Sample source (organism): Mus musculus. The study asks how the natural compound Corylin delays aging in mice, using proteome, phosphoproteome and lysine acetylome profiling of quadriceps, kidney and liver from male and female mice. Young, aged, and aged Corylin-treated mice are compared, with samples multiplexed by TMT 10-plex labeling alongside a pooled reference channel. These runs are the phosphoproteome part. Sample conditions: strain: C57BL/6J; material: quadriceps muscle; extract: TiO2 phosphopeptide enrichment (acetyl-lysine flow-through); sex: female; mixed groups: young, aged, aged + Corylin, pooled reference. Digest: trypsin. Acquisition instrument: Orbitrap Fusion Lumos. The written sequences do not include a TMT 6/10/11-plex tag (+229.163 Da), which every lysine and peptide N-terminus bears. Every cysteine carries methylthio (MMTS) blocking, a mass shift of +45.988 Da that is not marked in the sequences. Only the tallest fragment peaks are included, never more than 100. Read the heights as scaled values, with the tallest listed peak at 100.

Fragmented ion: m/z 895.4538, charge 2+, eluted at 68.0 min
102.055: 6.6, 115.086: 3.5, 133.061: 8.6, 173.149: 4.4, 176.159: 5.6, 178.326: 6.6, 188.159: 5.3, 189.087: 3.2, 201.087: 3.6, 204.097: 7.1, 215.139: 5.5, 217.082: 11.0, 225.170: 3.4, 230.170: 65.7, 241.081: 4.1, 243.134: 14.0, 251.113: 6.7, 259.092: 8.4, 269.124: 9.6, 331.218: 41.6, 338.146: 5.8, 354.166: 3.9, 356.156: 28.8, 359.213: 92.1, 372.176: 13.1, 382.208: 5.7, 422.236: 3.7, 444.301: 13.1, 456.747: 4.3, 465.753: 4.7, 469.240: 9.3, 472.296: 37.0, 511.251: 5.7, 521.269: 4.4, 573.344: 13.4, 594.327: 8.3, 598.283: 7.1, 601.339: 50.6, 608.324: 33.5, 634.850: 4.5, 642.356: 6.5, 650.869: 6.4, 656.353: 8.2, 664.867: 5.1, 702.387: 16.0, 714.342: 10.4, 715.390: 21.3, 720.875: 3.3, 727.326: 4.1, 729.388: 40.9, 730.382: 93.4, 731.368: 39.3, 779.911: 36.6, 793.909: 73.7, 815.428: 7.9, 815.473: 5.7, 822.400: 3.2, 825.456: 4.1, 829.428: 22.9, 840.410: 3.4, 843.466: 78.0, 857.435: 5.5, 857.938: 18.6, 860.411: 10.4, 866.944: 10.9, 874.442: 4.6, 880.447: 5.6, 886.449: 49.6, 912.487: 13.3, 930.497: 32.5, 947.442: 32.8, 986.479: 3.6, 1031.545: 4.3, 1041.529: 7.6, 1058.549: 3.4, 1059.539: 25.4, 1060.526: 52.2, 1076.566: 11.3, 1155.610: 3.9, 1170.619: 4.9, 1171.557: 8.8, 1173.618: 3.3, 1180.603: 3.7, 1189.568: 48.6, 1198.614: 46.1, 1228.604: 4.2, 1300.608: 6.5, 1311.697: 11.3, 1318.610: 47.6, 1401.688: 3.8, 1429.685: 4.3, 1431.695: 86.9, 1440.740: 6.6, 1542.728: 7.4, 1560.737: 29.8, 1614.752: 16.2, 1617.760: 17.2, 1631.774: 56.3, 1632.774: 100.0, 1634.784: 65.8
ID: ELEELSERLEEAGG, probability 50%; ELEEISERLEEAGG, probability 50%
Fragment annotation for the leading candidate:
ion	m/z
y_2	133.061
y_3	204.097
y_7	731.368
y_8	860.411
y_9	947.442
y_10	1060.526
y_11	1189.568
y_12	1318.610
y_13	1431.695
b_1	359.213
b_2	472.296
b_3	601.339
b_4	730.382
b_5	843.466
b_6	930.497
b_7	1059.539
b_8²⁺	608.324
b_9²⁺	664.867
b_10²⁺	729.388
b_11²⁺	793.909
b_12²⁺	829.428
b_13²⁺	857.938
y_7-NH3	714.342
y_11-H2O	1171.557
y_12-H2O	1300.608
b_5-H2O	825.456
b_6-H2O	912.487
b_7-H2O	1041.529
b_8-NH3	1198.614
b_9-NH3	1311.697
b_9-NH3²⁺	656.353
b_10-NH3	1440.740
b_10-NH3²⁺	720.875
a_1	331.218
a_2	444.301
a_3	573.344
a_4	702.387
a_5	815.473
a_7	1031.545
precursor-H2O²⁺	886.449
SE-CO internal	189.087
EA internal	201.087
LE-CO internal	215.139
SE internal	217.082
EE-H2O internal	241.081
LE internal	243.134
EE internal	259.092
LEE-H2O internal	354.166
LEE internal	372.176
immonium E	102.055
cleaved tag	230.170